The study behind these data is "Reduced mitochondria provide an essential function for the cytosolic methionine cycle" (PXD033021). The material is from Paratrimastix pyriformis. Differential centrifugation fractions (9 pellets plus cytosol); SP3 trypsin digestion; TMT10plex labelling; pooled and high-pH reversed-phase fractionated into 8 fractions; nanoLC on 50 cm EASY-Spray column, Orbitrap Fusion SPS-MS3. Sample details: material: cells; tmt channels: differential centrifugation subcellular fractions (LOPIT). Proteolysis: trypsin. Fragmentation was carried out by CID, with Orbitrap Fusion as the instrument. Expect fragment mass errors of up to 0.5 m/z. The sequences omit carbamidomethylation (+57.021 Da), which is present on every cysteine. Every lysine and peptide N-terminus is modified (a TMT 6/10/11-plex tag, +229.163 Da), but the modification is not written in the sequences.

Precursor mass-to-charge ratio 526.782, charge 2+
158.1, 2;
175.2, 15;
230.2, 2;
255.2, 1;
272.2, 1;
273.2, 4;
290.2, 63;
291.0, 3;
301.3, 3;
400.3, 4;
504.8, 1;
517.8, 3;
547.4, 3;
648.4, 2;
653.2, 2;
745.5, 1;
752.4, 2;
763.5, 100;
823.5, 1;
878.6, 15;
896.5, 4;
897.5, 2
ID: AVFTDDR 99%
Modified residues: only the fixed ones
Formula: C43[13C]4H74N11[15N]O15
Explained intensity: 91%
Cleavages seen: 6 of 6
Source protein: 4Fe4S ferredoxin (PAPYR_13543, A0ABQ8UHF8)
Protein positions: 34-40
Organism: Paratrimastix pyriformis
Precursor neutral mass: 1051.549 Da
Fragment ions:
158.1, 2 = y1-NH3;
175.2, 15 = y1;
230.2, 2 = ?;
255.2, 1 = ?;
272.2, 1 = ?;
273.2, 4 = ?;
290.2, 63 = y2;
291.0, 3 = ?;
301.3, 3 = b1;
400.3, 4 = b2;
504.8, 1 = ?;
517.8, 3 = parent-H2O^2;
547.4, 3 = b3;
648.4, 2 = b4;
653.2, 2 = ?;
745.5, 1 = b5-H2O;
752.4, 2 = y6;
763.5, 100 = b5;
823.5, 1 = ?;
878.6, 15 = b6;
896.5, 4 = ?;
897.5, 2 = ?